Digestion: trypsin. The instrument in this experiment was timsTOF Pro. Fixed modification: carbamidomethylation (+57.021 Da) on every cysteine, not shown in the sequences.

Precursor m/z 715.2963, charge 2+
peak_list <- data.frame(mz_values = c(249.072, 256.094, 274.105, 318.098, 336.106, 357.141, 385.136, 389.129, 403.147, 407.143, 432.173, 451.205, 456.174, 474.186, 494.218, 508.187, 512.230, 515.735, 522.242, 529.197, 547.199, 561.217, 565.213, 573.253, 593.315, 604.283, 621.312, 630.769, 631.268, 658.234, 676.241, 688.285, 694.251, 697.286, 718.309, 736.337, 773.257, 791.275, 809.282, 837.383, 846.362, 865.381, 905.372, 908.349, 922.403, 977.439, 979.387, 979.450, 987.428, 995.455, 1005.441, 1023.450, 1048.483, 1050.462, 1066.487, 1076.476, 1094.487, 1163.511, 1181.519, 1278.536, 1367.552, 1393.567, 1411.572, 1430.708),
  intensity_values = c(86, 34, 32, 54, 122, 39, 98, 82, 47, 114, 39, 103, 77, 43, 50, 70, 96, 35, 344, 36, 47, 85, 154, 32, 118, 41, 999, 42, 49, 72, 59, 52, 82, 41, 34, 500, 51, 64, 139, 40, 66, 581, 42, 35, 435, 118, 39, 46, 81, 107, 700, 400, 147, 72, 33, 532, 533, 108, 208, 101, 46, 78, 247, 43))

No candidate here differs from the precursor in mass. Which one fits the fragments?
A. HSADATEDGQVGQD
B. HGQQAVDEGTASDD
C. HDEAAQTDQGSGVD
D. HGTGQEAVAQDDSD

Final answer: B, HGQQAVDEGTASDD. How many b and y ions match? 1 for A, 19 for B, 0 for C and 3 for D.

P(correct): 0.99
Fragment annotation: 249.072 [y2], 256.094 [ASD-H2O internal], 274.105 [ASD internal], 318.098 [y3-H2O], 336.106 [y3], 389.129 [y4-H2O], 403.147 [DEGT internal], 407.143 [y4], 451.205 [b4], 508.187 [y5], 512.230 [b10 2+], 522.242 [b5], 547.199 [y6-H2O], 565.213 [y6], 593.315 [a6], 604.283 [b6-NH3], 621.312 [b6], 676.241 [y7-H2O], 694.251 [y7], 736.337 [b7], 791.275 [y8-H2O], 809.282 [y8], 837.383 [a8], 865.381 [b8], 905.372 [b9-NH3], 908.349 [y9], 922.403 [b9], 979.387 [y10], 995.455 [a10], 1005.441 [b10-H2O], 1023.450 [b10], 1066.487 [a11], 1076.476 [b11-H2O], 1094.487 [b11], 1163.511 [b12-H2O], 1181.519 [b12], 1278.536 [b13-H2O]